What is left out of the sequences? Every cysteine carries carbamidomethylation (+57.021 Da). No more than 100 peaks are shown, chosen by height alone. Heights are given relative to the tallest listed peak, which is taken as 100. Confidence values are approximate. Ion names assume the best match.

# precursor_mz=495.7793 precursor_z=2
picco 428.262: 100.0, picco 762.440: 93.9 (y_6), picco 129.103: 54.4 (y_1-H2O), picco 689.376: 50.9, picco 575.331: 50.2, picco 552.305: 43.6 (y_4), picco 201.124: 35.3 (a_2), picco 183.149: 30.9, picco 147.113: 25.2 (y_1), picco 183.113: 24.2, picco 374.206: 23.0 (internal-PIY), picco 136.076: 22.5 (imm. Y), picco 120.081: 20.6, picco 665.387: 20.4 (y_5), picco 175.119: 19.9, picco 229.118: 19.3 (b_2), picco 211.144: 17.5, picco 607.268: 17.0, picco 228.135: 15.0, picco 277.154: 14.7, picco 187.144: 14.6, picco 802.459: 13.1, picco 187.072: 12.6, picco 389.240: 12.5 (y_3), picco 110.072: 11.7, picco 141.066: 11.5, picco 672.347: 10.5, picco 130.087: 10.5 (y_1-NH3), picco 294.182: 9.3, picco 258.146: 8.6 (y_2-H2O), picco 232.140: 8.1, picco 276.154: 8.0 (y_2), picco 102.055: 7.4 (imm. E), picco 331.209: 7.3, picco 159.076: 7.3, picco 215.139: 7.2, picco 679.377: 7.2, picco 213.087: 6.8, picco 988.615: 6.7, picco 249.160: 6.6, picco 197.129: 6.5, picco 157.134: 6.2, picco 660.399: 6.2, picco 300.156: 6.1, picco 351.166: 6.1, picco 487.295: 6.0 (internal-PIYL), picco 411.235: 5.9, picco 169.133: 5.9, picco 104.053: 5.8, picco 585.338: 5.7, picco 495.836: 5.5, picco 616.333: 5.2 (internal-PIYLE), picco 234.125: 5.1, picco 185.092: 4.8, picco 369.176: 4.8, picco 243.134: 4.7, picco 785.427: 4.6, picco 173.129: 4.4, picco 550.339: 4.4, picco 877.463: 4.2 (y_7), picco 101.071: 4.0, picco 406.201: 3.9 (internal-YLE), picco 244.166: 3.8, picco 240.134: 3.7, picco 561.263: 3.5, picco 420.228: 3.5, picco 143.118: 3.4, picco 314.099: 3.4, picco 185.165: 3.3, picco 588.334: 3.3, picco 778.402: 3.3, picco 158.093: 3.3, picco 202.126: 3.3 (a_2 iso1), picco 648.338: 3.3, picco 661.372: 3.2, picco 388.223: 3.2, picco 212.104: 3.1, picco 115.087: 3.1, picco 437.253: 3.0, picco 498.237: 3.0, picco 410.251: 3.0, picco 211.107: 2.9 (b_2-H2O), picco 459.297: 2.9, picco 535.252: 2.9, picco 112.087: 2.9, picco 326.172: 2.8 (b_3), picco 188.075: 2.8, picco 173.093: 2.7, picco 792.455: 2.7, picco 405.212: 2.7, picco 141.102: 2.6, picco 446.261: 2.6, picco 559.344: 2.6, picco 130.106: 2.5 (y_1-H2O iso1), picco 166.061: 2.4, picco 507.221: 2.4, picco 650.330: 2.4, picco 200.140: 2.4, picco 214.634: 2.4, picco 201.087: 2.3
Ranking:
1. LDPIYLEK (prob. 99%)
Mods: none
Molecular formula: C47H75N9O14
Calculated monoisotopic mass: 989.5433 Da
Error: +0.7 ppm
Cleavages seen: 7 of 7
Neutral mass: 989.544 Da
Order taken from the database: none

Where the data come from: Sample: Trypanosoma brucei. Recorded for this sample: material: cells; time: bloodstream form. The proteins had been digested by trypsin. Acquired on Q Exactive. The software merged each recognised isotope cluster into one peak at charge 1.